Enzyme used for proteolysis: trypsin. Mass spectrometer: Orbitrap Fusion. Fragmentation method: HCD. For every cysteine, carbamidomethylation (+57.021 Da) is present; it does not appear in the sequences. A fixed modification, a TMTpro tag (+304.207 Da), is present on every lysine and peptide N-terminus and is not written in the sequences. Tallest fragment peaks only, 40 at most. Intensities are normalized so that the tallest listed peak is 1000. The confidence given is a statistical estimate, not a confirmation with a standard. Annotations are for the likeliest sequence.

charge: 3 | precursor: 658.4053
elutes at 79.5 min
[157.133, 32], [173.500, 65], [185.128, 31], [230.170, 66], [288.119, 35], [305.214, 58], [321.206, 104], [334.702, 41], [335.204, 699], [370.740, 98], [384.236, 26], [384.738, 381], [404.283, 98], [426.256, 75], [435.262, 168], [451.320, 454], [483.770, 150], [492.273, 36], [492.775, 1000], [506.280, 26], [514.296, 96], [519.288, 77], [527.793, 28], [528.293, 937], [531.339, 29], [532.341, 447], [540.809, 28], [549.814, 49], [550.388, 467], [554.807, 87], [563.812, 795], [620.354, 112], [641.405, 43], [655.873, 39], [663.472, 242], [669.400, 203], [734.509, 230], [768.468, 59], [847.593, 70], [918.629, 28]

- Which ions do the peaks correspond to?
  [(451.320, "y1"), (550.388, "y2"), (663.472, "y3"), (734.509, "y4"), (847.593, "y5"), (918.629, "y6"), (404.283, "b1"), (532.341, "b2"), (669.400, "b3"), (335.204, "b3^2"), (768.468, "b4"), (384.738, "b4^2"), (435.262, "b5^2"), (492.775, "b6^2"), (528.293, "b7^2"), (563.812, "b8^2"), (620.354, "b9^2"), (655.873, "b10^2"), (426.256, "b5-H2O^2"), (483.770, "b6-H2O^2"), (519.288, "b7-H2O^2"), (554.807, "b8-H2O^2"), (641.405, "a3"), (157.133, "int(AL-CO)"), (185.128, "int(AL)"), (288.119, "int(TDA)"), (305.214, "tag ion")]

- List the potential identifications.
  VQHVTDAALAIVK
Match confidence: 99%
Alternatives: -

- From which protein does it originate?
  Acylglycerol kinase, mitochondrial (Agk, D3Z9L0), residues 241 to 253.

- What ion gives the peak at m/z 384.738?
  Ion b4^2 is the peak at m/z 384.738: the first 4 residues (VQHV), charge 2+.

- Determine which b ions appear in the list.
  b1, b2, b3, b4, b5, b6, b7, b8, b9 and b10.